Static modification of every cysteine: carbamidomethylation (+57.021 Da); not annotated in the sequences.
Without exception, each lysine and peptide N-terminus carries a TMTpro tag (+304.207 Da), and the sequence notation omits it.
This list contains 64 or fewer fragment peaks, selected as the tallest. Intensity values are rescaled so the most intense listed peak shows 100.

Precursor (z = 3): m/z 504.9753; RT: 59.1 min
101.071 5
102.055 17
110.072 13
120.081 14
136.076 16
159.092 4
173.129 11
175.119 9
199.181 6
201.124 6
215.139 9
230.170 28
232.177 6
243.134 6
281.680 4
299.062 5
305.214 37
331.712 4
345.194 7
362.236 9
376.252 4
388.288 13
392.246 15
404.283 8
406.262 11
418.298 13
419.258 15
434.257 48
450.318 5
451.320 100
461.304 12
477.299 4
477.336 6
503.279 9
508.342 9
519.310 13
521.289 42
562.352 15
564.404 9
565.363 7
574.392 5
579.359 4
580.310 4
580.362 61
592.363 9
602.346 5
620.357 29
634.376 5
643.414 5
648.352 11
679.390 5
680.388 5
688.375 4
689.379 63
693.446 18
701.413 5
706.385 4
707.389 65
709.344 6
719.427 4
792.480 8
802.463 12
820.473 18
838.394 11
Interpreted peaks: 102.055 [immonium E], 173.129 [internal SL-CO], 201.124 [internal SL], 215.139 [internal LE-CO], 243.134 [internal LE], 281.680 [y(2)-H2O^2+], 305.214 [intact tag], 406.262 [a(1)], 434.257 [b(1)], 451.320 [y(1)], 503.279 [b(2)-H2O], 521.289 [b(2)], 562.352 [y(2)-H2O], 580.362 [y(2)], 592.363 [a(3)], 602.346 [b(3)-H2O], 620.357 [b(3)], 679.390 [a(4)], 689.379 [b(4)-H2O], 693.446 [y(3)], 707.389 [b(4)], 792.480 [a(5)], 802.463 [b(5)-H2O], 820.473 [b(5)]
Top candidate: ESVSLLEK
Match probability: 0.99
Alternative assignments: -
PTMs: only the fixed ones; Molecular formula: C55[13C]14H119N11[15N]4O21; Precursor error: -1.0 ppm; Bond coverage: 7 of 7; Measured neutral mass: 1511.904 Da; Order not shown by the fragments: none

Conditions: This one is from Arabidopsis thaliana. Conditions of this sample: material: seedlings; medium: MS solid medium. Cleavage enzyme: trypsin. Which instrument and fragmentation? Q Exactive HF and HCD.